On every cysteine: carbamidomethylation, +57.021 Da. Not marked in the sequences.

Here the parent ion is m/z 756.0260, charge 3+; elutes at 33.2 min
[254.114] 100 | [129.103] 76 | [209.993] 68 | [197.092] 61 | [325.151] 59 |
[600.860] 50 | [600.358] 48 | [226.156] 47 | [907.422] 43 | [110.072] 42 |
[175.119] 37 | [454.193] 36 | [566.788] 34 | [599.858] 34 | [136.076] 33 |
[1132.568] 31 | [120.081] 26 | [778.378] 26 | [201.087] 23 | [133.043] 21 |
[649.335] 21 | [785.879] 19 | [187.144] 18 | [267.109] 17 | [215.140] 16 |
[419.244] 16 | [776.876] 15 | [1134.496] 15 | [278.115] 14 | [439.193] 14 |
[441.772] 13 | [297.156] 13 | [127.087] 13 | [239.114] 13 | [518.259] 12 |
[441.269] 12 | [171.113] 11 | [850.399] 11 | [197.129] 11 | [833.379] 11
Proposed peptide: VN(-17.03)GAEIEHTAEPKEETEIMR
How sure: moderate
Neutral mass: 2265.056 Da
Peak assignments:
254.114,b3
197.092,b2
325.151,b4
226.156,internal PK
907.422,y7
110.072,Imm-H
175.119,y1
454.193,b5
566.788,y9^2+
1132.568,y9
778.378,y6
201.087,internal AE
649.335,y5
785.879,y13^2+
267.109,internal EH
419.244,y3
776.876,y13-H2O^2+
439.193,internal EHTA
297.156,a4
239.114,internal HT
518.259,y8^2+
850.399,y14^2+
833.379,b8

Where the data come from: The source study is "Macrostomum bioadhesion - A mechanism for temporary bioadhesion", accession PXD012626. Organism of origin: Macrostomum lignano. Experimental condition: strain: DV1. Protease for the digest: trypsin. The spectra come from Q Exactive, and fragmentation was by HCD.